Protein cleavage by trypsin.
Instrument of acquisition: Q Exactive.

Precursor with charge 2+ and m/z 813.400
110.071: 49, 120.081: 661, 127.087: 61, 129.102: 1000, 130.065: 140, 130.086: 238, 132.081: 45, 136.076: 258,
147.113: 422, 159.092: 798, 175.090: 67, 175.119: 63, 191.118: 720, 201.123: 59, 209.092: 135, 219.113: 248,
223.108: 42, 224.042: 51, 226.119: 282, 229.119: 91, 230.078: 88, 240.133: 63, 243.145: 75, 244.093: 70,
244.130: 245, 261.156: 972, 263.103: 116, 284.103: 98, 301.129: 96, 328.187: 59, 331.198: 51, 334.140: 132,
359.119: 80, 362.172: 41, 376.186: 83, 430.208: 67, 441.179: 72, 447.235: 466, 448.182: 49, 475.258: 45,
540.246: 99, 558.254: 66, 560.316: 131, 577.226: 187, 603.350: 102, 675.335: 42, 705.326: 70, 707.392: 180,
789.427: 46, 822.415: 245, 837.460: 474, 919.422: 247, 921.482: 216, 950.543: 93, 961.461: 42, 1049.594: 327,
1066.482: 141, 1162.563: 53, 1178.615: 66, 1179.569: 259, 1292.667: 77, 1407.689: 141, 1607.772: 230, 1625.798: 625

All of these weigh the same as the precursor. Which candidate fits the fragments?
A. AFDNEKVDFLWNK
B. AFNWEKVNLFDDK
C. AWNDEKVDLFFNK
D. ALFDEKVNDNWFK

Option A.

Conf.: near certain
Interpreted peaks: 120.081 (immonium F); 129.102 (y1-H2O); 130.086 (y1-NH3); 147.113 (y1); 159.092 (immonium W); 191.118 (a2); 219.113 (b2); 230.078 (int(DN)); 243.145 (y2-H2O); 244.093 (int(NE)); 244.130 (y2-NH3); 261.156 (y2); 263.103 (int(FD)); 301.129 (int(WN)); 334.140 (b3); 359.119 (int(DNE)); 362.172 (int(VDF)); 376.186 (int(DFL)); 430.208 (y3-NH3); 447.235 (y3); 448.182 (b4); 475.258 (int(VDFL)); 560.316 (y4); 577.226 (b5); 705.326 (b6); 707.392 (y5); 822.415 (y6); 919.422 (b8); 921.482 (y7); 1066.482 (b9); 1178.615 (y9); 1179.569 (b10); 1292.667 (y10); 1407.689 (y11); 1625.798 (parent)